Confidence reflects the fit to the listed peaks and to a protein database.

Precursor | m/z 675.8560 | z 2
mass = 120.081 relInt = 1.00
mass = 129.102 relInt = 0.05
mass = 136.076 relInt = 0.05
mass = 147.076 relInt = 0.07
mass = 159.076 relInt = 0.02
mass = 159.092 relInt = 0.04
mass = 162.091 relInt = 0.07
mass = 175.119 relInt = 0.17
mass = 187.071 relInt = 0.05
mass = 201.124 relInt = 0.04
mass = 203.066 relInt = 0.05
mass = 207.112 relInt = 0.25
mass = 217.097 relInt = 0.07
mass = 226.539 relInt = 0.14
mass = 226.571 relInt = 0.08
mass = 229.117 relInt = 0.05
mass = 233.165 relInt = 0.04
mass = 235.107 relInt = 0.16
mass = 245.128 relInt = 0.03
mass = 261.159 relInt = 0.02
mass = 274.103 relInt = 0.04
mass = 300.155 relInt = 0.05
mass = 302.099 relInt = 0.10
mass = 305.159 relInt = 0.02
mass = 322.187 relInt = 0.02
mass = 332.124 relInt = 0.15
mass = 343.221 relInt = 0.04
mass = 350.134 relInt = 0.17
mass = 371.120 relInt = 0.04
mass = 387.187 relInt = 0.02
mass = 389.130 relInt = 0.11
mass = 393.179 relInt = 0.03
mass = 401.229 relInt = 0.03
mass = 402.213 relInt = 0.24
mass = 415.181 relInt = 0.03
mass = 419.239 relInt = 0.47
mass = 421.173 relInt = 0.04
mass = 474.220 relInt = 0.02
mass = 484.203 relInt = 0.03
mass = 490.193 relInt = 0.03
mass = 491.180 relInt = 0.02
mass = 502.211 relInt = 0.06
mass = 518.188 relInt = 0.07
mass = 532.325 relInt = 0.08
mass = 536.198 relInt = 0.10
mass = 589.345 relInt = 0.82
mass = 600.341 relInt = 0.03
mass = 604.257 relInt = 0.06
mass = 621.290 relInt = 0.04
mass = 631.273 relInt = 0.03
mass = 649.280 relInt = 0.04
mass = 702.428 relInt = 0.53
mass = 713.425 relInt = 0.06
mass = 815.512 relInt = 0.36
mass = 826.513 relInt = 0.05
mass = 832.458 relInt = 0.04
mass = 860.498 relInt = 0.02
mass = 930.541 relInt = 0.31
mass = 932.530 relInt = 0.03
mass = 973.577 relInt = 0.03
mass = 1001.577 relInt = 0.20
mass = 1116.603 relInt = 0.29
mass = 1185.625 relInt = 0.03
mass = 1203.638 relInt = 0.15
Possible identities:
#1 FSDADLIGIPFR, 0.99
Modifications: none
Elemental formula: C63H95N15O18
Intensity explained: 85%
Cleavages seen: 11 of 11
Source protein: Proline--tRNA ligase (proS, H9UAR4)
Position in protein: 513-524
Stretches of unproven order: none
What each peak is: {"175.12": "y(1)", "322.19": "y(2)", "419.24": "y(3)", "532.33": "y(4)", "589.35": "y(5)", "702.43": "y(6)", "815.51": "y(7)", "930.54": "y(8)", "1001.58": "y(9)", "1116.60": "y(10)", "1203.64": "y(11)", "235.11": "b(2)", "350.13": "b(3)", "421.17": "b(4)", "536.20": "b(5)", "649.28": "b(6)", "305.16": "y(2)-NH3", "401.23": "y(3)-H2O", "402.21": "y(3)-NH3", "1185.63": "y(11)-H2O", "217.10": "b(2)-H2O", "332.12": "b(3)-H2O", "518.19": "b(5)-H2O", "631.27": "b(6)-H2O", "207.11": "a(2)", "393.18": "a(4)", "621.29": "a(6)", "159.08": "int. DA-CO", "187.07": "int. DA", "201.12": "int. DL-CO", "203.07": "int. SD", "229.12": "int. DL", "245.13": "int. PF", "274.10": "int. SDA", "300.16": "int. ADL", "302.10": "int. DAD", "389.13": "int. SDAD", "415.18": "int. DADL", "120.08": "immonium F"}

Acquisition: Source organism: Fervidobacterium pennivorans DSM 9078. Recorded for this sample: strain: DSM 9078; genome: CP003260. Protein cleavage by trypsin. The spectra were recorded on Orbitrap Exploris 480.